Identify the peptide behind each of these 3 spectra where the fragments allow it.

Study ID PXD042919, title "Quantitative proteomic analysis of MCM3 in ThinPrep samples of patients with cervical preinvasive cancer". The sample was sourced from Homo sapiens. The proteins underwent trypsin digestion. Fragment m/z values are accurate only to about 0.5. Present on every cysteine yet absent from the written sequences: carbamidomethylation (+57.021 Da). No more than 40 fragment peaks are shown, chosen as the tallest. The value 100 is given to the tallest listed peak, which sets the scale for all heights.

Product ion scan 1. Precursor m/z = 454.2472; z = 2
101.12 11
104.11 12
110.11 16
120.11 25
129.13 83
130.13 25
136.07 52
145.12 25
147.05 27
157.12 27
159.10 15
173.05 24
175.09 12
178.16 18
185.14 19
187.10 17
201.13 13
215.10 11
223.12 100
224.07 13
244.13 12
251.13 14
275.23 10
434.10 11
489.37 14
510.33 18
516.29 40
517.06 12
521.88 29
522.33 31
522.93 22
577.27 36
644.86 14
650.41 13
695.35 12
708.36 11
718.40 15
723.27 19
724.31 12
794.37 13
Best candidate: LADFGVSAK (60%)
Annotated peaks: 120.11 (imm(F)) | 129.13 (y1-H2O+) | 147.05 (y1+) | 157.12 (a2+) | 185.14 (b2+) | 201.13 (y2-NH3+) | 723.27 (y7+) | 794.37 (y8+)

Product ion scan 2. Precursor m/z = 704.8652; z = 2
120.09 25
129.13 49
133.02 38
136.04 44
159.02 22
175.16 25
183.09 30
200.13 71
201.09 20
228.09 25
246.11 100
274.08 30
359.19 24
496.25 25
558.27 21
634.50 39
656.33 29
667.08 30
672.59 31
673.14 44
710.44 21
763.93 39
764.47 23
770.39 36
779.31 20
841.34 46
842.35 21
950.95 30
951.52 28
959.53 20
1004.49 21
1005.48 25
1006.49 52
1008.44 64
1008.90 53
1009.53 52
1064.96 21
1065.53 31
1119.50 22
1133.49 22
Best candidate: none found

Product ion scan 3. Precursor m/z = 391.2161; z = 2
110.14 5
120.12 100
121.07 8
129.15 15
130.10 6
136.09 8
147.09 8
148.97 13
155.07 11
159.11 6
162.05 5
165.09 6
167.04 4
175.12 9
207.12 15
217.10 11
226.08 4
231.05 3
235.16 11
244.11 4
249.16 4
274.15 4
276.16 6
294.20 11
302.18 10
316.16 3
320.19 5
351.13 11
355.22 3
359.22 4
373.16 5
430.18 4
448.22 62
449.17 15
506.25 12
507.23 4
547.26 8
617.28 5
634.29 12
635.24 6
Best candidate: FSVPGFK (98%)
Elemental formula: C39H56N8O9
Order not shown by the fragments: none
Annotated peaks: 129.15 (y1-H2O+) | 147.09 (y1+) | 207.12 (a2+) | 217.10 (b2-H2O+) | 235.16 (b2+) | 274.15 (y5++) | 276.16 (y2-H2O+) | 294.20 (y2+) | 316.16 (b3-H2O+) | 351.13 (y3+) | 430.18 (y4-H2O+) | 448.22 (y4+) | 449.17 (y4+ isotope) | 547.26 (y5+) | 634.29 (y6+) | 635.24 (b6+)